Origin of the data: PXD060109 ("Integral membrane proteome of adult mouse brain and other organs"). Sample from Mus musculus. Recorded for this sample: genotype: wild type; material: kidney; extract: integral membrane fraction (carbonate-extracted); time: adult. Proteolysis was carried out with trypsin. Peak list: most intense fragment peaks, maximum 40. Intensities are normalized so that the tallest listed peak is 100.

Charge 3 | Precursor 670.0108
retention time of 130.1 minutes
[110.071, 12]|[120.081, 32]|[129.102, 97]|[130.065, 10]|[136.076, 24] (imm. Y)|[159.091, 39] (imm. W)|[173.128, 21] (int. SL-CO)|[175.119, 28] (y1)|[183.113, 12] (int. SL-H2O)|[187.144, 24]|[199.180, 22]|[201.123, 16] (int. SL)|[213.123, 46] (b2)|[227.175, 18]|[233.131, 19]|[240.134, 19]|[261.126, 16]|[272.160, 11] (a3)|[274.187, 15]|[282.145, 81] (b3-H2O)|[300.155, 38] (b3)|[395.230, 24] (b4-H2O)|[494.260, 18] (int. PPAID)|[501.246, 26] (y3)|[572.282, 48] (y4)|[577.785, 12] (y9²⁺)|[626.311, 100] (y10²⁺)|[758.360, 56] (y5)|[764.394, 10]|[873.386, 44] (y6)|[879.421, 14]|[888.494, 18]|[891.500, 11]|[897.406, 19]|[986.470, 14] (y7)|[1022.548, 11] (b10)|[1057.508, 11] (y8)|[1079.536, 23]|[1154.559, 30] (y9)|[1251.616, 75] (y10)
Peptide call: (fo)-LASLSEKPPAIDWAYYR
Conf.: 0.90
Formula: C94H138N22O27; Theoretical neutral mass: 2007.0102 Da; Precursor mass error: +0.2 ppm; Matched intensity: 67%; Cleavages seen: 11 of 16; Taxon: Mus musculus